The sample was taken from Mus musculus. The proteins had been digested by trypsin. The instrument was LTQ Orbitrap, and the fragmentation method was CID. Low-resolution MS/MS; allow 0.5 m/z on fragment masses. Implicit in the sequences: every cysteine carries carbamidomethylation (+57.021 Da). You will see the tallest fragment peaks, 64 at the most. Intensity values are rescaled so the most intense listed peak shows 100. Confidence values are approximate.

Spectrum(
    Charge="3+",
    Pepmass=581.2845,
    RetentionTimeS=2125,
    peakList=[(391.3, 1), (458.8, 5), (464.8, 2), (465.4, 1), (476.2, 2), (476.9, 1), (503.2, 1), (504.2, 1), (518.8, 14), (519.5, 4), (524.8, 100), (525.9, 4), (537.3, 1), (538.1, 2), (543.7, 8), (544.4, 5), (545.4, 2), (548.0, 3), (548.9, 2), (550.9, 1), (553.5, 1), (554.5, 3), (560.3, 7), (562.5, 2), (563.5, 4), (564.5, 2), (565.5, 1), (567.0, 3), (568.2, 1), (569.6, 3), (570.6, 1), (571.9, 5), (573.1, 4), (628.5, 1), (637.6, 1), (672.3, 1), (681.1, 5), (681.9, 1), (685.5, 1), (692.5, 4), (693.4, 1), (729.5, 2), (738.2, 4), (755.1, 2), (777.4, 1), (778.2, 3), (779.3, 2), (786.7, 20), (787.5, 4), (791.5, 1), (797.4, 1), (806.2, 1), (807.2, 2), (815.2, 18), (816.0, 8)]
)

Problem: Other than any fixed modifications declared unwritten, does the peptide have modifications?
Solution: Yes. Mods: oxidation on M13.

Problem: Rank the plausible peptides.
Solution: LGPNSETDHVTPM(ox)ISK
Probability: 99%

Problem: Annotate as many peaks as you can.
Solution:
* 518.8 = y14-H2O^3
* 524.8 = y14^3
* 543.7 = y15^3
* 692.5 = y6
* 693.4 = y6 M+1
* 786.7 = y14^2
* 815.2 = y15^2

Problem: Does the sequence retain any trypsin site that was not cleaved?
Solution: Missed cleavages: none.

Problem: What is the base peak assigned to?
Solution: m/z 524.8 = y14^3; the last 14 residues (PNSETDHVTPMISK), charge 3+.

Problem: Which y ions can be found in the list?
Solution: y6, y14 and y15.